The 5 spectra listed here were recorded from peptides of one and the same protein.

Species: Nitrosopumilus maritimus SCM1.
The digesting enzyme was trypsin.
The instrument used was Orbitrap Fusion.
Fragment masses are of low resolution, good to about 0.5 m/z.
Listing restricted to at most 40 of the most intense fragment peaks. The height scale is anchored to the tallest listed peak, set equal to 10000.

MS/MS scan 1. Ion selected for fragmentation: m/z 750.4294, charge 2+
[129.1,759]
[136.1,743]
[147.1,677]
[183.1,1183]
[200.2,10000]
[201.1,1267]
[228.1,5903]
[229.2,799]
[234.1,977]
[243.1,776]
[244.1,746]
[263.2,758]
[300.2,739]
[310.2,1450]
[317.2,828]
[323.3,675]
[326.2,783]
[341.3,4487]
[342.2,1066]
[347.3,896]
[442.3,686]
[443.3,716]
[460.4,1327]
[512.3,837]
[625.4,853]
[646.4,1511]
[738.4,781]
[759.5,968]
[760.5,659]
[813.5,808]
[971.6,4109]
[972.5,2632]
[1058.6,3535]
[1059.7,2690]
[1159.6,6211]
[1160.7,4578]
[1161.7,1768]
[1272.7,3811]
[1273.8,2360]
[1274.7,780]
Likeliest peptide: NLLTSPDIWLLSK, secure
Fragment assignments:
[129.1,759] = y1-H2O
[136.1,743] = unknown
[147.1,677] = y1
[183.1,1183] = unknown
[200.2,10000] = a2
[201.1,1267] = unknown
[228.1,5903] = b2
[229.2,799] = unknown
[234.1,977] = y2
[243.1,776] = unknown
[244.1,746] = unknown
[263.2,758] = unknown
[300.2,739] = unknown
[310.2,1450] = unknown
[317.2,828] = unknown
[323.3,675] = b3-H2O
[326.2,783] = unknown
[341.3,4487] = b3
[342.2,1066] = unknown
[347.3,896] = y3
[442.3,686] = unknown
[443.3,716] = y4-NH3
[460.4,1327] = y4
[512.3,837] = b5-NH3
[625.4,853] = unknown
[646.4,1511] = y5
[738.4,781] = unknown
[759.5,968] = y6
[760.5,659] = unknown
[813.5,808] = unknown
[971.6,4109] = y8
[972.5,2632] = y8 isotope
[1058.6,3535] = y9
[1059.7,2690] = y9 isotope
[1159.6,6211] = y10
[1160.7,4578] = y10 isotope
[1161.7,1768] = unknown
[1272.7,3811] = y11
[1273.8,2360] = y11 isotope
[1274.7,780] = unknown

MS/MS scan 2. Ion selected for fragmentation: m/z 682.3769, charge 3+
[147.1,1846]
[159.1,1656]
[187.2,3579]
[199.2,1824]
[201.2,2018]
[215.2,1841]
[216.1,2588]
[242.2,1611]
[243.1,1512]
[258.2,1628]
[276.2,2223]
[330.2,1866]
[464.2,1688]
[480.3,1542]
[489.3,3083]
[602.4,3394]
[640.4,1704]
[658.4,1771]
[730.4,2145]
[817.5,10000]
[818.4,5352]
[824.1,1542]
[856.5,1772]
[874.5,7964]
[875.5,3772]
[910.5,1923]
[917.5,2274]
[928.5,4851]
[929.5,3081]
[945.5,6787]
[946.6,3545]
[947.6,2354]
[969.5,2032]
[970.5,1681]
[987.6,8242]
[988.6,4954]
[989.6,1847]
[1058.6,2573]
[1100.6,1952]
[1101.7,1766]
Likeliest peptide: SKLESLSELLQSQLNVEK, secure
Fragment assignments:
[147.1,1846] = y1
[159.1,1656] = unknown
[187.2,3579] = unknown
[199.2,1824] = b2-NH3
[201.2,2018] = unknown
[215.2,1841] = unknown
[216.1,2588] = b2
[242.2,1611] = unknown
[243.1,1512] = unknown
[258.2,1628] = y2-H2O
[276.2,2223] = y2
[330.2,1866] = unknown
[464.2,1688] = unknown
[480.3,1542] = unknown
[489.3,3083] = y4
[602.4,3394] = y5
[640.4,1704] = b6-H2O
[658.4,1771] = b6 or b12++
[730.4,2145] = y6
[817.5,10000] = y7
[818.4,5352] = y7 isotope
[824.1,1542] = unknown
[856.5,1772] = b8-H2O
[874.5,7964] = b8
[875.5,3772] = b8 isotope
[910.5,1923] = unknown
[917.5,2274] = unknown
[928.5,4851] = y8-NH3
[929.5,3081] = y8-NH3 isotope
[945.5,6787] = y8
[946.6,3545] = y8 isotope
[947.6,2354] = unknown
[969.5,2032] = b9-H2O
[970.5,1681] = unknown
[987.6,8242] = b9
[988.6,4954] = b9 isotope
[989.6,1847] = unknown
[1058.6,2573] = y9
[1100.6,1952] = b10
[1101.7,1766] = unknown

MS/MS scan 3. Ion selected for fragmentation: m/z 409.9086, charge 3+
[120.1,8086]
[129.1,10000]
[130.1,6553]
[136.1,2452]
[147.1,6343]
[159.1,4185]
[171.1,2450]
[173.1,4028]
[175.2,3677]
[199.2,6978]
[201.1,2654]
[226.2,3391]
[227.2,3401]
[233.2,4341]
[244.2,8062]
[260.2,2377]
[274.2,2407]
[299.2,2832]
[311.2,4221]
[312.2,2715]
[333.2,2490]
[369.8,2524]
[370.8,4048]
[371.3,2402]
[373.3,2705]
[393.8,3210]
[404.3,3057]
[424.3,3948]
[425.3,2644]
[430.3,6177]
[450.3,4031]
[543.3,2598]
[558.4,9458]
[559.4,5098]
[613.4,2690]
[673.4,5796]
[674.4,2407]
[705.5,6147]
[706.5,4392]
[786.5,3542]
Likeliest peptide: QSILLDKWPK, secure
Fragment assignments:
[120.1,8086] = unknown
[129.1,10000] = y1-H2O
[130.1,6553] = unknown
[136.1,2452] = unknown
[147.1,6343] = y1
[159.1,4185] = imm. W
[171.1,2450] = unknown
[173.1,4028] = unknown
[175.2,3677] = unknown
[199.2,6978] = unknown
[201.1,2654] = unknown
[226.2,3391] = y2-H2O
[227.2,3401] = unknown
[233.2,4341] = unknown
[244.2,8062] = y2
[260.2,2377] = unknown
[274.2,2407] = unknown
[299.2,2832] = unknown
[311.2,4221] = b3-H2O
[312.2,2715] = unknown
[333.2,2490] = unknown
[369.8,2524] = unknown
[370.8,4048] = unknown
[371.3,2402] = unknown
[373.3,2705] = unknown
[393.8,3210] = y6++
[404.3,3057] = parent-H2O+++
[424.3,3948] = b4-H2O
[425.3,2644] = unknown
[430.3,6177] = y3
[450.3,4031] = y7++
[543.3,2598] = unknown
[558.4,9458] = y4
[559.4,5098] = unknown
[613.4,2690] = unknown
[673.4,5796] = y5
[674.4,2407] = y5 isotope
[705.5,6147] = unknown
[706.5,4392] = unknown
[786.5,3542] = y6

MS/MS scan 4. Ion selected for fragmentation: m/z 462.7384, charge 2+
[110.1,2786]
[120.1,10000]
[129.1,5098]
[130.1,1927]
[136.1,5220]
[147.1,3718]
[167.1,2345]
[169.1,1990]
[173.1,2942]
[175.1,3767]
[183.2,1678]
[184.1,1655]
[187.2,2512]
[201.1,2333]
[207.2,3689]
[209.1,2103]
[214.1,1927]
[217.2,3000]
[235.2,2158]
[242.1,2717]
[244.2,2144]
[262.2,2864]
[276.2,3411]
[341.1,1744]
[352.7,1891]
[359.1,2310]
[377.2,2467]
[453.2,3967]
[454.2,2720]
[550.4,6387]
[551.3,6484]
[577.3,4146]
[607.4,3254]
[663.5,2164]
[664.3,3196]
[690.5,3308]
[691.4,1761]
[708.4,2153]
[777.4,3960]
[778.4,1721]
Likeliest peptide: FSIAETEK, secure
Fragment assignments:
[110.1,2786] = unknown
[120.1,10000] = unknown
[129.1,5098] = y1-H2O
[130.1,1927] = unknown
[136.1,5220] = unknown
[147.1,3718] = y1
[167.1,2345] = unknown
[169.1,1990] = unknown
[173.1,2942] = unknown
[175.1,3767] = unknown
[183.2,1678] = unknown
[184.1,1655] = unknown
[187.2,2512] = unknown
[201.1,2333] = unknown
[207.2,3689] = a2
[209.1,2103] = unknown
[214.1,1927] = unknown
[217.2,3000] = b2-H2O
[235.2,2158] = b2
[242.1,2717] = unknown
[244.2,2144] = unknown
[262.2,2864] = unknown
[276.2,3411] = y2
[341.1,1744] = unknown
[352.7,1891] = unknown
[359.1,2310] = unknown
[377.2,2467] = y3
[453.2,3967] = unknown
[454.2,2720] = unknown
[550.4,6387] = unknown
[551.3,6484] = unknown
[577.3,4146] = y5
[607.4,3254] = unknown
[663.5,2164] = unknown
[664.3,3196] = unknown
[690.5,3308] = y6
[691.4,1761] = y6 isotope
[708.4,2153] = unknown
[777.4,3960] = y7
[778.4,1721] = b7

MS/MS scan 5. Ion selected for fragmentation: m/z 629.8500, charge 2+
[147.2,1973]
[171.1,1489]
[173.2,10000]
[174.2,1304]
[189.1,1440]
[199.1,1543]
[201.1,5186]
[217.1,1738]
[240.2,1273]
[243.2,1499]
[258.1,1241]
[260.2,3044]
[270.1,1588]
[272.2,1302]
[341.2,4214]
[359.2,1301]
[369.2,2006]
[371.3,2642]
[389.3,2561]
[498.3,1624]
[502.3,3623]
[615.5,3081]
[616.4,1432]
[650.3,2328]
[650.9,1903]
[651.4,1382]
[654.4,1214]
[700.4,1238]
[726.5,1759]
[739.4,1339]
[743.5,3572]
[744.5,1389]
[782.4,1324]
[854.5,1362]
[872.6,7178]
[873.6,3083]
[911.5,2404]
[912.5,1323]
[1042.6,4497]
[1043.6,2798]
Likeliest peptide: ESGLEQILELK, secure
Fragment assignments:
[147.2,1973] = y1
[171.1,1489] = unknown
[173.2,10000] = unknown
[174.2,1304] = unknown
[189.1,1440] = a2
[199.1,1543] = b2-H2O
[201.1,5186] = unknown
[217.1,1738] = b2
[240.2,1273] = unknown
[243.2,1499] = y2-NH3
[258.1,1241] = unknown
[260.2,3044] = y2
[270.1,1588] = unknown
[272.2,1302] = unknown
[341.2,4214] = unknown
[359.2,1301] = a4
[369.2,2006] = b4-H2O
[371.3,2642] = y3-H2O
[389.3,2561] = y3
[498.3,1624] = b5-H2O
[502.3,3623] = y4
[615.5,3081] = y5
[616.4,1432] = y5 isotope
[650.3,2328] = unknown
[650.9,1903] = unknown
[651.4,1382] = unknown
[654.4,1214] = unknown
[700.4,1238] = unknown
[726.5,1759] = y6-NH3
[739.4,1339] = b7-H2O
[743.5,3572] = y6
[744.5,1389] = y6 isotope
[782.4,1324] = unknown
[854.5,1362] = unknown
[872.6,7178] = y7
[873.6,3083] = y7 isotope
[911.5,2404] = unknown
[912.5,1323] = unknown
[1042.6,4497] = y9
[1043.6,2798] = y9 isotope

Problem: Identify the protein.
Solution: Isoleucine--tRNA ligase (Nmar_1120, A9A4N8).

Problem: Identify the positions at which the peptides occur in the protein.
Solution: NLLTSPDIWLLSK (683-695), QSILLDKWPK (788-797), SKLESLSELLQSQLNVEK (849-866), FSIAETEK (867-874), ESGLEQILELK (875-885).

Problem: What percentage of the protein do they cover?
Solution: 60 of its 1065 residues (6%).